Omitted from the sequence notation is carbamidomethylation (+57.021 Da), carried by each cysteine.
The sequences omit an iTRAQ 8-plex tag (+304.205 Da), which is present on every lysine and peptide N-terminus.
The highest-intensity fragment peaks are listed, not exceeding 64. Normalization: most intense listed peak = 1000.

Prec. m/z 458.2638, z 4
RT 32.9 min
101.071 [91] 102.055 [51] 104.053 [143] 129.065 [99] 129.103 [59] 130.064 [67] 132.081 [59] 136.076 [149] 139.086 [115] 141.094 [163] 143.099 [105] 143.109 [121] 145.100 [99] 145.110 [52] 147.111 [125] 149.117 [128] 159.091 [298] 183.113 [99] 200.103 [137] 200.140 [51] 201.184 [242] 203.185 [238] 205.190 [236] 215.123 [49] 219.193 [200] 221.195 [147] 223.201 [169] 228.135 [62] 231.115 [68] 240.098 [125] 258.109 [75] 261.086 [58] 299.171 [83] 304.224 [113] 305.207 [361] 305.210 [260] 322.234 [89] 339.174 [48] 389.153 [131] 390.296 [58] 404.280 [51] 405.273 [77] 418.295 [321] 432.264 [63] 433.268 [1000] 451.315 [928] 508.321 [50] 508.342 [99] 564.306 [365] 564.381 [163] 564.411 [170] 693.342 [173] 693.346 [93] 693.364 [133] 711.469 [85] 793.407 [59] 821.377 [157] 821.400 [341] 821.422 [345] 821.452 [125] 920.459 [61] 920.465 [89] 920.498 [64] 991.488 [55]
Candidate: QMEQVAQFLK [very high, 99%]
Modifications: only the fixed ones | Monoisotopic mass: 1829.0331 Da | Precursor mass error: -3.8 ppm | Intensity explained: 38% | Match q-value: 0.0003 | Protein: Transgelin (TAGLN, A0ABI8ADB1) | Protein positions: 119-128 | Protein's organism: Felis catus | Observed mass: 1829.026 Da | Order not fixed by the main ion series: A6-Q7
Matched peaks:
- 101.071: immonium Q
- 102.055: immonium E
- 104.053: immonium M
- 299.171: internal QVA
- 305.210: whole tag
- 405.273: a(1)+
- 433.268: b(1)+
- 451.315: y(1)+
- 564.306: b(2)+
- 564.411: y(2)+
- 693.346: b(3)+
- 711.469: y(3)+
- 793.407: a(4)+
- 821.422: b(4)+
- 920.465: b(5)+

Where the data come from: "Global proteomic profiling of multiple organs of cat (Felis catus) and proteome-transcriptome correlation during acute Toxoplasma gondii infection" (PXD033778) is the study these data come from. The biological material was derived from Felis catus. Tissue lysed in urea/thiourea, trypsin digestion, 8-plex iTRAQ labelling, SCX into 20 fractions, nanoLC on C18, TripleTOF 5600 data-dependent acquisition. The sample: time: 7 days post-infection. Digestion of the proteins employed trypsin. Run on TripleTOF 5600.